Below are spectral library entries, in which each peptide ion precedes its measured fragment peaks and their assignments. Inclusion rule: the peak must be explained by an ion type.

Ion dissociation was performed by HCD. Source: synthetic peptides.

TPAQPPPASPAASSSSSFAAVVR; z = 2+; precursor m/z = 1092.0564
167.117[7] <int PP-CO>
169.096[12] <int PA>
171.112[11] <a2>
175.119[14] <y1>
195.113[10] <int PP>
199.107[15] <b2>
240.134[9] <int PAA>
252.134[19] <b3-H2O>
256.128[9] <int PAS>
266.150[7] <int PPA>
270.144[18] <b3>
297.157[21] <int PAQ>
353.183[13] <int PPAS>
363.202[10] <int PPPA>
398.206[14] <b4>
450.235[10] <int PPPAS>
796.409[12] <y17^2+>
835.927[8] <y18-H2O^2+>
844.937[100] <y18^2+>
893.467[40] <y19^2+>
1010.526[10] <y10>
1097.556[16] <y11>
1168.597[8] <y12>
1336.685[53] <y14>
1423.730[16] <y15>
1494.765[7] <y16>
1591.802[33] <y17>
1688.858[27] <y18>
1785.912[36] <y19>
How sure: 0.99

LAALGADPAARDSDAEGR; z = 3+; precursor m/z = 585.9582
157.133[13] <a2>
185.128[20] <b2>
232.140[2] <y2>
242.149[1] <int ALG>
256.165[23] <b3>
313.186[2] <int AALG>
341.254[5] <a4>
369.249[2] <b4>
432.219[4] <y4>
500.906[3] <y15^3+>
572.770[42] <y11^2+>
579.955[1] <precursor-H2O^3+>
630.283[6] <y12^2+>
665.802[11] <y13^2+>
694.312[100] <y14^2+>
750.855[30] <y15^2+>
786.373[50] <y16^2+>
821.892[15] <y17^2+>
How sure: 0.99